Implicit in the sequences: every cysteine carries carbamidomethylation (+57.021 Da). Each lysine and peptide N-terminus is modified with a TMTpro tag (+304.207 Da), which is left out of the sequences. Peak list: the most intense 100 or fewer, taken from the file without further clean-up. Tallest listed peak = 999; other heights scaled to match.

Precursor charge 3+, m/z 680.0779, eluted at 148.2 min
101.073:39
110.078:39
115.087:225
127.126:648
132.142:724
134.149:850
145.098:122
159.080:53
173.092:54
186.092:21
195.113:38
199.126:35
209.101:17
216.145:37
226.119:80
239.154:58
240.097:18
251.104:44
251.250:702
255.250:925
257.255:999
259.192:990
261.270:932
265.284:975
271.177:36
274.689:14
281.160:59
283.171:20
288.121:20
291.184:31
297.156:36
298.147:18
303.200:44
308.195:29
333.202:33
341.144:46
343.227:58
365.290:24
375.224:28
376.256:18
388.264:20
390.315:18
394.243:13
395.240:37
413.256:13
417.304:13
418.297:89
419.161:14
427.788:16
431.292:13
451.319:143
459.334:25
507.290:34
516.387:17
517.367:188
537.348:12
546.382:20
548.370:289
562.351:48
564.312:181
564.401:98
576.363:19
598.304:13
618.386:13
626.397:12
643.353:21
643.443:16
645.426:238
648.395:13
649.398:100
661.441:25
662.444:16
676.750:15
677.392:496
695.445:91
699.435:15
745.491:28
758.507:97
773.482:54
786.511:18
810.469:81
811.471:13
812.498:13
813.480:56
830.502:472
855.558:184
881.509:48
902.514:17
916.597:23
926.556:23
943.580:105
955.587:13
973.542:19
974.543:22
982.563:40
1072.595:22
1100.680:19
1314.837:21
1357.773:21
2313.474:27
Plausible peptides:
1) LVQQGLLTADMLK (99%)
Modifications: only the fixed ones | Explained intensity: 31% | Organism: Cricetulus griseus | Observed mass: 2037.212 Da | Order not shown by the fragments: none
Ion assignments: 134.149: reporter ion, 132.142: reporter ion, 127.126: reporter ion, 830.502: b5, 645.426: b3, 517.367: b2, 451.319: y1, 943.580: b6, 564.401: y2, 695.445: y3, 418.297: b1, 810.469: y4, 813.480: b5-NH3, 773.482: b4, 881.509: y5, 982.563: y6, 745.491: a4, 926.556: b6-NH3, 812.498: b5-H2O, 811.471: y4 isotope

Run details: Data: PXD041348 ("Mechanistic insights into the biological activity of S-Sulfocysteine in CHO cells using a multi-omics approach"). The biological material was derived from Cricetulus griseus. The sample: run type: fraction series; strain: CHO-K1 GS; material: cells; extract: tryptic peptides, high pH reversed-phase fraction; fraction: fraction 4. The digestion used trypsin. Acquired on timsTOF Pro.